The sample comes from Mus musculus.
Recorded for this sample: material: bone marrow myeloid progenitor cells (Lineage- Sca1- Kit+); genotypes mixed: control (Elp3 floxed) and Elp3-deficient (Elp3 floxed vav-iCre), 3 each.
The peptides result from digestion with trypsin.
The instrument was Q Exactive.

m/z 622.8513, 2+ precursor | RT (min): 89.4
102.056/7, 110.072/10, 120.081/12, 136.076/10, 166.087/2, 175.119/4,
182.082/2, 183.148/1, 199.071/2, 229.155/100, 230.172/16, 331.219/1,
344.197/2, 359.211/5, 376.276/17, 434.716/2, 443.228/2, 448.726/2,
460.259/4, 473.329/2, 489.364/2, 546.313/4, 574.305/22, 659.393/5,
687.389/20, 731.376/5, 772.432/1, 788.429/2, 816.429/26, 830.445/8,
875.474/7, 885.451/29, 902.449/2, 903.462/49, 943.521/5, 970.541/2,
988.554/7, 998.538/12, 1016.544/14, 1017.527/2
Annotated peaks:
y2 229.155
b1 359.211
b2 460.259
b3 574.305
b4 687.389
b5 816.429
b6 903.462
b7 1016.544
b6-H2O 885.451
b7-H2O 998.538
a1 331.219
a3 546.313
a4 659.393
a7 988.554
imm E 102.056
cleaved tag 230.172
ID: [TMT6plex]-ETNLESLPL 99%
Mods: a TMT 6/10/11-plex tag on the N-terminus
Chemical formula: C52[13C]4H94N11[15N]O19
Theoretical neutral mass: 1243.6863 Da
Precursor error: +1.4 ppm
Matched intensity: 75%
Bonds covered: 7 of 8
Protein's organism: Mus musculus
Termini: one end was not made by the enzyme
Residues the ladder does not order: P8-L9